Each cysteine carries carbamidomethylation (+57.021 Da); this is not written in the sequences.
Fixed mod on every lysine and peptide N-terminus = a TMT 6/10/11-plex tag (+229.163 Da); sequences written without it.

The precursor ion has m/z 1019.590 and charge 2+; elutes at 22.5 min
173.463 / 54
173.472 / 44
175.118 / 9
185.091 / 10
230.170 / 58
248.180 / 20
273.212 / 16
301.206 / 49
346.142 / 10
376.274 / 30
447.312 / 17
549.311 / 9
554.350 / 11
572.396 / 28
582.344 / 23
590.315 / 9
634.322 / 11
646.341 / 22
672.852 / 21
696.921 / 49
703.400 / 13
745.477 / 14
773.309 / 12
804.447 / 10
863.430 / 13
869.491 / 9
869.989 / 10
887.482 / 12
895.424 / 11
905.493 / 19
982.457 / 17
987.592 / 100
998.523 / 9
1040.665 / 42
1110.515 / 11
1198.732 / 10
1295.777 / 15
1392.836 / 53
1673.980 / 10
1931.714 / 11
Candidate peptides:
1. APM[Oxidation]TPPGTPVVNALAK (prob. 99%)
Molecular formula: C86[13C]8H158N20[15N]2O25S | Bonds covered: 8 of 15 | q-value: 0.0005 | From protein: inositol-3-phosphate synthase (CTHT_0052500, G0SDP4) | Protein positions: 509-524 | Protein's organism: Chaetomium thermophilum | Residues the ladder does not order: P2-T4, G7-T8, P9-V11, N12-L14
Fragment ions:
prec-CH4SO^2: 987.592
whole tag: 230.170
y12: 1392.836
y12^2: 696.921
b1: 301.206
y8: 1040.665
y1: 376.274
b4-CH4SO: 582.344
b4: 646.341
y2: 447.312
a1: 273.212
y11: 1295.777
y5: 745.477
y15^2 M+1: 869.989
y15-CH4SO: 1673.980
int PM[Oxidation]T: 346.142
y10: 1198.732
b8: 998.523
y15^2: 869.491

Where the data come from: The biological material was derived from Thermochaetoides thermophila. Sample conditions: strain: CGMCC 3.17990; material: mycelium; medium: CCM medium; time: 3 days growth; temperature: 30, 50 and 55 °C mixed in one TMT set; fraction: 2. Digestion protease: trypsin. The spectra come from Q Exactive Plus, and fragmentation was by HCD.